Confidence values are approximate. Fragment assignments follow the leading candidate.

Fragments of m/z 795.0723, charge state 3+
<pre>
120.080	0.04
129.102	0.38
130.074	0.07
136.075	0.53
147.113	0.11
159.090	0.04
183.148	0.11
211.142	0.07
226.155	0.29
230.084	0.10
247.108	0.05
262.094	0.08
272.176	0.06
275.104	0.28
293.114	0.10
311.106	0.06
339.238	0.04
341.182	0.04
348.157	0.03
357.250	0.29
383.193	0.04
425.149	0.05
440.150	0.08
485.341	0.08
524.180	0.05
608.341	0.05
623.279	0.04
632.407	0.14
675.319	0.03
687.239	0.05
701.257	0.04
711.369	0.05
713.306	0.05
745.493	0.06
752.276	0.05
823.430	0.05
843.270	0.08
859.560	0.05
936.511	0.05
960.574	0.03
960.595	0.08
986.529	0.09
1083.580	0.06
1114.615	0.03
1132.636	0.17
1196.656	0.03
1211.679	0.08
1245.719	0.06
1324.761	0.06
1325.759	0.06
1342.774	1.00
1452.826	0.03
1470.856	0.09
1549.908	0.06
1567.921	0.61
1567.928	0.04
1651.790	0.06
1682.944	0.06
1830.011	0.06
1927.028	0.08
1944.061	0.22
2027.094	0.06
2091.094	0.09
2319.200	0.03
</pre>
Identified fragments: y1 +K = 147.113 | y3 +PI = 357.250 | y4 +K = 485.341 | y5 +F = 632.407 | y6 +I = 745.493 | y8 +TN = 960.595 | y10 +GD = 1132.636 | y11 +L = 1245.719 | y12 +P = 1342.774 | y13 +K = 1470.856 | y14 +P = 1567.921 | y15 +D = 1682.944 | y16 +F = 1830.011 | y17 +N = 1944.061 | y18 +M(+15.99) = 2091.094 | b2 +(+42.01)-SY = 293.114 | b3 +M(+15.99) = 440.150 | b5 +NF = 701.257 | y1-H2O = 129.102 | y3-H2O = 339.238 | y10-H2O = 1114.615 | y12-H2O = 1324.761 | y12-NH3 = 1325.759 | y14-H2O = 1549.908 | y17-NH3 = 1927.028 | y18-CH4SO = 2027.094 | b2-H2O = 275.104 | internal PL-CO = 183.148 | internal PL = 211.142 | internal PK = 226.155 | internal YM(+15.99) = 311.106 | internal DPK = 341.182 | internal PLGD = 383.193 | internal YM(+15.99)N = 425.149 | internal M(+15.99)NFD = 524.180 | internal PKPLGD = 608.341 | imm. F = 120.080 | imm. Y = 136.075
Candidate sequences: {"(+42.01)-SYM(+15.99)NFDPKPLGDTNIFKPIK": "99%"}
Mods: acetylation on the N-terminus and oxidation on M3 | Theoretical neutral mass: 2382.1930 Da | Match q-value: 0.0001 | Order taken from the database: S1-Y2, G11-D12, T13-N14, P18-I19

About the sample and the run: Proteins were cut into peptides with trypsin.